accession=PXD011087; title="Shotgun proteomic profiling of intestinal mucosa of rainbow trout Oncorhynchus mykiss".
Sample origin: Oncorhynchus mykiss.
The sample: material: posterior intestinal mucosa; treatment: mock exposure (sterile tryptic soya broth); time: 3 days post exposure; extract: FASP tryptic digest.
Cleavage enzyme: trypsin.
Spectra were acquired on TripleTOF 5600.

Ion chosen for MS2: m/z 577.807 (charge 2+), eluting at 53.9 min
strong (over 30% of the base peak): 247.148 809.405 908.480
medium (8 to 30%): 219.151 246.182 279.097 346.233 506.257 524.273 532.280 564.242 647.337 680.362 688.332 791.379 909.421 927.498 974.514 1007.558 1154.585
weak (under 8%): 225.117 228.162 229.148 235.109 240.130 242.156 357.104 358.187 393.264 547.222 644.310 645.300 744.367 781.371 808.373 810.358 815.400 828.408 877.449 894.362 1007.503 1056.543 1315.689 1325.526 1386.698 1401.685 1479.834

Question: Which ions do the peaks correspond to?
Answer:
ion	m/z
a2+	219.151
y2+	246.182
b2+	247.148
int. YD	279.097
y4-H2O+	506.257
y4+	524.273
b5+	532.280
y6+	680.362
y7-H2O+	791.379
y7+	809.405
y8+	908.480
b8+	909.421
y9+	1007.558

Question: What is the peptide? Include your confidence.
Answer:
1. FVVEGVYDVK	firm

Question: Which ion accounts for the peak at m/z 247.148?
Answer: The ion b2+ accounts for m/z 247.148: the first 2 residues (FV), charge 1+.

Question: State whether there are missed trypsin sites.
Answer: No, none.

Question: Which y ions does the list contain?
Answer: y2, y4, y6, y7, y8 and y9.

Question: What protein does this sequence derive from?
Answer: Vitellogenin domain-containing protein (LOC110529382, A0A8C7PBK7), residues 114 to 123; number of other genes with the same peptide: 1.